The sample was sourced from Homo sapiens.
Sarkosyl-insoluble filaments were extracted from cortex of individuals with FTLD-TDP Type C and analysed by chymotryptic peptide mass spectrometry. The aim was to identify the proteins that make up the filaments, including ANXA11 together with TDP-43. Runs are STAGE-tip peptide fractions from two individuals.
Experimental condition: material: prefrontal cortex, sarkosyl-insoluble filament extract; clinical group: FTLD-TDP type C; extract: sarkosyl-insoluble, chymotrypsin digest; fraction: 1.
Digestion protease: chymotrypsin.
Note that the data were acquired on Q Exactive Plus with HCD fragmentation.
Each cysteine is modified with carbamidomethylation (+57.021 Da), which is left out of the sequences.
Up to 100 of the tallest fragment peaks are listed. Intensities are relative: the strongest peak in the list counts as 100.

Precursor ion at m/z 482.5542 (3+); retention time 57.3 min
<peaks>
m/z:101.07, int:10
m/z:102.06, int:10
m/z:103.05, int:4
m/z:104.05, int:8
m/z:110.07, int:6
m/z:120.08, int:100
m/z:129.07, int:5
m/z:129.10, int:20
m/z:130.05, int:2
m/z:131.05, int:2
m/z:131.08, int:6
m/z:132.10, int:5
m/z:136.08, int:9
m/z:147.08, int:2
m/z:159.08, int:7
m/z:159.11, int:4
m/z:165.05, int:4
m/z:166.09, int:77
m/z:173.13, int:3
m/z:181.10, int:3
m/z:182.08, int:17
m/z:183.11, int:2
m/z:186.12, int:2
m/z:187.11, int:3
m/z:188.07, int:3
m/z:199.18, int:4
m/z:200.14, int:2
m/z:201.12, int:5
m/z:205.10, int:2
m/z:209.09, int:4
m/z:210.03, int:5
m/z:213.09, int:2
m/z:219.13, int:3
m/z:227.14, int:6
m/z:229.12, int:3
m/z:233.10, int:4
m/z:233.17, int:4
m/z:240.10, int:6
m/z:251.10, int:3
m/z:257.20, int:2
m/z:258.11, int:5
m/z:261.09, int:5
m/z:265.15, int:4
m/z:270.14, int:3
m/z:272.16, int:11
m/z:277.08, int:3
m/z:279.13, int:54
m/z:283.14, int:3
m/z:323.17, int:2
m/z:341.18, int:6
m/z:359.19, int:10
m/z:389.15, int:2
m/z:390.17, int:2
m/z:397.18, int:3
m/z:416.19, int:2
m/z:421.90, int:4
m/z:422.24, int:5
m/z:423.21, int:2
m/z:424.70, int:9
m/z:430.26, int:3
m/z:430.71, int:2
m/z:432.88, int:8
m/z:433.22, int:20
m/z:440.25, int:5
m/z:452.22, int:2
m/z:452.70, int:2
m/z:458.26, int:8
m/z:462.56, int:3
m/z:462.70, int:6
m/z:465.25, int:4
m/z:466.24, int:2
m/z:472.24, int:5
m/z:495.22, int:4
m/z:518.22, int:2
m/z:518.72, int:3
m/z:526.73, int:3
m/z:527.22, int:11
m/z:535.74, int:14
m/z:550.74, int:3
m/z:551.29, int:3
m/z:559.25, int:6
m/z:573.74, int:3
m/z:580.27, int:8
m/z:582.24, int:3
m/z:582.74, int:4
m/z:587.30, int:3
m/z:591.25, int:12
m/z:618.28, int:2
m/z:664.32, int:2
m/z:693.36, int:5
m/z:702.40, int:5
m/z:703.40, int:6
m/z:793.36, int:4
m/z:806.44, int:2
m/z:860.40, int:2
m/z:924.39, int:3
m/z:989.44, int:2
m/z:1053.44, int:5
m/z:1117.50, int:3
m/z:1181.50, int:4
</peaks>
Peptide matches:
1) KKM(ox)EMEMEQVF (confidence 0.55)
2) KKMEM(ox)EMEQVF (confidence 0.45)
The peaks do not settle the modification site.
Organism: Homo sapiens
Ion assignments under the best match: [(101.07, "immonium Q"), (102.06, "immonium E"), (104.05, "immonium M"), (120.08, "immonium F"), (129.10, "b2(2+)"), (166.09, "y1"), (257.20, "b2"), (265.15, "y2"), (397.18, "b6(2+)"), (462.70, "b7(2+)"), (518.22, "b8-18(2+)"), (527.22, "b8(2+)"), (582.24, "b9-18(2+)"), (582.74, "b9-17(2+)"), (591.25, "b9(2+)"), (664.32, "b5"), (793.36, "b6"), (860.40, "b7-64"), (924.39, "b7"), (989.44, "b8-64"), (1053.44, "b8"), (1117.50, "b9-64"), (1181.50, "b9")]